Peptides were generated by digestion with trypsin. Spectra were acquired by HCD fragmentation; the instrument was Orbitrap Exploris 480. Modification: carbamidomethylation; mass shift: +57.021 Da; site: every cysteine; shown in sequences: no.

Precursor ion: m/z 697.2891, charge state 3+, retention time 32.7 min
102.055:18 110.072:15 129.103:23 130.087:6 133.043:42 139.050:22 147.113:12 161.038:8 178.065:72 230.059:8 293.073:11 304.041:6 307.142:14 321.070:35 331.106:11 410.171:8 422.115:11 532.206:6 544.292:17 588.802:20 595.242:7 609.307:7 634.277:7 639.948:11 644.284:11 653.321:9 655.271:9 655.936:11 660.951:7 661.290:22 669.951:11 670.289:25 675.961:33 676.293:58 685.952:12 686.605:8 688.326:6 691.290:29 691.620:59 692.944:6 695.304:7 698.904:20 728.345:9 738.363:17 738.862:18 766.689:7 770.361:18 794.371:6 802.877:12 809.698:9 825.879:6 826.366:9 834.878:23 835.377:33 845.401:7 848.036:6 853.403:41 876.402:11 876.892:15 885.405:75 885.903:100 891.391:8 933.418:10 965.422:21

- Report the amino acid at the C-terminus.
  Lysine, symbol K.

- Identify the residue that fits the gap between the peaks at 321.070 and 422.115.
  A difference of 101.045 is observed; it matches threonine (T), residue mass 101.048.

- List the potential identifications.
  CCTEM[Oxidation]SELRSPKCQCK (very strong)

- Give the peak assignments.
  102.055 = immonium E; 129.103 = y1-H2O; 130.087 = y1-NH3; 133.043 = a1; 147.113 = y1; 293.073 = a2; 307.142 = y2; 321.070 = b2; 422.115 = b3; 588.802 = y9++; 595.242 = y4; 653.321 = y10++; 675.961 = p-CH4SO+++; 676.293 = p-CH4SO+++ M+1; 688.326 = y11-NH3++; 691.290 = p-H2O+++; 691.620 = p-NH3+++; 738.363 = y12-CH4SO++; 738.862 = y12-CH4SO++ M+1; 770.361 = y12++; 802.877 = y13-CH4SO++; 825.879 = y13-H2O++; 826.366 = y13-NH3++; 834.878 = y13++; 835.377 = y13++ M+1; 853.403 = y14-CH4SO++; 876.402 = y14-H2O++; 876.892 = y14-NH3++; 885.405 = y14++; 885.903 = y14++ M+1; 933.418 = y15-CH4SO++; 965.422 = y15++

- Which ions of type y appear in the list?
  y1, y2, y4, y9, y10, y12, y13, y14 and y15.